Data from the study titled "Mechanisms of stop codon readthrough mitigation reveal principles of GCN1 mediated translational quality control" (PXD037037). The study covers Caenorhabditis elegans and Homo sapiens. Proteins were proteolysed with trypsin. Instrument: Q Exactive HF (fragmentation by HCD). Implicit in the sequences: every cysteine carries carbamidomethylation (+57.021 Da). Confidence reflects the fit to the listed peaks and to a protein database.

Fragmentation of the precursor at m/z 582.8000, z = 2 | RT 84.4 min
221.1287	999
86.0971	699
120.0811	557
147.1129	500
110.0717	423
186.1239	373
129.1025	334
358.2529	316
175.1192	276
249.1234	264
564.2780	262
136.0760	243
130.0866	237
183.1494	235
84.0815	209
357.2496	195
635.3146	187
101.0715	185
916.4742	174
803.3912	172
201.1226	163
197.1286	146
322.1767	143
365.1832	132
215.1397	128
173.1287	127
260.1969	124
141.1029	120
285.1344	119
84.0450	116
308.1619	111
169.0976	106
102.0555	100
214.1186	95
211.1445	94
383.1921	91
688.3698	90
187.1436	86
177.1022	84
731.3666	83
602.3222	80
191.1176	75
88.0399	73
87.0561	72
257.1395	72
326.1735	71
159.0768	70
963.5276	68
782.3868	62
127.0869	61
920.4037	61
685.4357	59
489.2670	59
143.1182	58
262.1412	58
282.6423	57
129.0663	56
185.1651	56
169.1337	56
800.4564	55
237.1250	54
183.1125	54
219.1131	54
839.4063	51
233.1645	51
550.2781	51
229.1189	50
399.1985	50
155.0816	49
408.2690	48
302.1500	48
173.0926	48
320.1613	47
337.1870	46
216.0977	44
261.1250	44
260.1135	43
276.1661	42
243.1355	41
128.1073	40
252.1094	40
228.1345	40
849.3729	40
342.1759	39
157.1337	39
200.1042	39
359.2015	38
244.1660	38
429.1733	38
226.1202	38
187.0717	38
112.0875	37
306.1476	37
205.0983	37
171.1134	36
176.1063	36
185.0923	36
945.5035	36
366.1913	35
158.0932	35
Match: TFLDAQNDLK
Match confidence: 0.99
Competing matches: nothing close
Modifications: none
Elemental formula: C51H81N13O18
Calculated mass: 1163.5823 Da
Precursor error: +2.7 ppm
Cleavages seen: 6 of 9
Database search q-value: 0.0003
Species: Caenorhabditis elegans
Neutral mass: 1163.585 Da
Order taken from the database: T1-F2, A5-Q6, N7-D8
Ion assignments: [(84.0450, "imm. Q-NH3"), (84.0815, "imm. K-NH3"), (86.0971, "imm. L/I"), (87.0561, "imm. N"), (88.0399, "imm. D"), (101.0715, "imm. Q"), (120.0811, "imm. F"), (129.1025, "y1-H2O"), (130.0866, "y1-NH3"), (147.1129, "y1"), (221.1287, "a2"), (249.1234, "b2"), (260.1969, "y2"), (429.1733, "internal DAQN"), (489.2670, "y4"), (688.3698, "y6"), (803.3912, "y7"), (916.4742, "y8")]